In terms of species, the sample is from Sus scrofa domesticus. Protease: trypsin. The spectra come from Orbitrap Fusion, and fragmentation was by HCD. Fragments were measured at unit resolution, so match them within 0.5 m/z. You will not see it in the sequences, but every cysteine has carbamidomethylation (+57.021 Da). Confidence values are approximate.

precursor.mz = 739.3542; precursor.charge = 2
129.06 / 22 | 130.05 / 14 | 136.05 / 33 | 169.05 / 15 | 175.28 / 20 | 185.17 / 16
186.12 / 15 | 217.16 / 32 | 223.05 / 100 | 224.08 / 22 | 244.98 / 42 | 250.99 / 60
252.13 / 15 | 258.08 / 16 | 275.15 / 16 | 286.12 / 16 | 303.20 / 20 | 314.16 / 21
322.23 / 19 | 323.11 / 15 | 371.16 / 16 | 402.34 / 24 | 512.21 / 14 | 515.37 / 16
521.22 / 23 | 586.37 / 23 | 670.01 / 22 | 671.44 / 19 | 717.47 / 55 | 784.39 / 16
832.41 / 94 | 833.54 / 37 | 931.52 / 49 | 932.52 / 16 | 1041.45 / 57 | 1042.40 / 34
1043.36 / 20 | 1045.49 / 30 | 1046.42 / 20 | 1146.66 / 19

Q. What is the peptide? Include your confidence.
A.
1. DESTNVDMALVQR: 99%

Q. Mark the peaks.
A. 175.28 is y_1, 303.20 is y_2, 402.34 is y_3, 515.37 is y_4, 586.37 is y_5, 717.47 is y_6, 832.41 is y_7, 931.52 is y_8, 1045.49 is y_9, 1146.66 is y_10, 244.98 is b_2, 286.12 is y_2-NH3, 314.16 is b_3-H2O, 217.16 is a_2, 833.54 is y_7 13C, 932.52 is y_8 13C, 1046.42 is y_9 13C

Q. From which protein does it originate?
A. Annexin (A0A480XZU6), residues 426 to 438 (not unique: other genes encoding it, 1).

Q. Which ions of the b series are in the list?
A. b2.